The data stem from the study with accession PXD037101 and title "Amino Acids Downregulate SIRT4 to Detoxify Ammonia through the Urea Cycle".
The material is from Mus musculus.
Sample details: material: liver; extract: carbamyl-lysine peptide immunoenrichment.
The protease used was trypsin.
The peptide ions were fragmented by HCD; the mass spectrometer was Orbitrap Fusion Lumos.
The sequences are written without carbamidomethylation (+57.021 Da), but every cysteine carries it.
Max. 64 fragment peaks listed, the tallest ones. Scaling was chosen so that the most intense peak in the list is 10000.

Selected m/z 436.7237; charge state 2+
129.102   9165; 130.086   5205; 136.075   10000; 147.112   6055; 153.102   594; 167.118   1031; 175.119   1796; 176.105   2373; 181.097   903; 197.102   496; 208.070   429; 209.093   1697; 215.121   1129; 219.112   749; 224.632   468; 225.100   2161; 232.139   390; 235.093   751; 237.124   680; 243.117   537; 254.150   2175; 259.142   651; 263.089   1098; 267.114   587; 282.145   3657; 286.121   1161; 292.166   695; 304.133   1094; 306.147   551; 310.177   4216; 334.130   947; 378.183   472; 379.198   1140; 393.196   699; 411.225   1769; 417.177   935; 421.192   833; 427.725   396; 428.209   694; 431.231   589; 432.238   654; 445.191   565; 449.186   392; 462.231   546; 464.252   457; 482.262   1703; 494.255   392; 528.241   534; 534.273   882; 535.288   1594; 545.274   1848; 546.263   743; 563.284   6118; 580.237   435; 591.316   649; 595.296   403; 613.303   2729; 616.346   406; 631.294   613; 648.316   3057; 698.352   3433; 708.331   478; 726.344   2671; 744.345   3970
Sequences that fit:
1. KMMATYK (confidence 0.99)
Modified residues: none; Molecular formula: C38H65N9O10S2; Theoretical neutral mass: 871.4296 Da; Matched intensity: 47%; Bond coverage: 6 of 6; Protein match: Succinate dehydrogenase [ubiquinone] iron-sulfur subunit, mitochondrial (Sdhb, Q9CQA3); Precursor neutral mass: 871.433 Da; Order taken from the database: none
Fragment annotation:
- y1-H2O+, 129.10
- y1-NH3+, 130.09
- Imm-Y, 136.08
- y1+, 147.11
- b2-NH3+, 243.12
- int. MAT-H2O, 286.12
- y2-H2O+, 292.17
- int. MAT, 304.13
- y2+, 310.18
- y3+, 411.23
- parent-NH3++, 428.21
- b4-NH3+, 445.19
- y4-H2O+, 464.25
- y4+, 482.26
- y5-H2O+, 595.30
- y5+, 613.30
- y6+, 744.35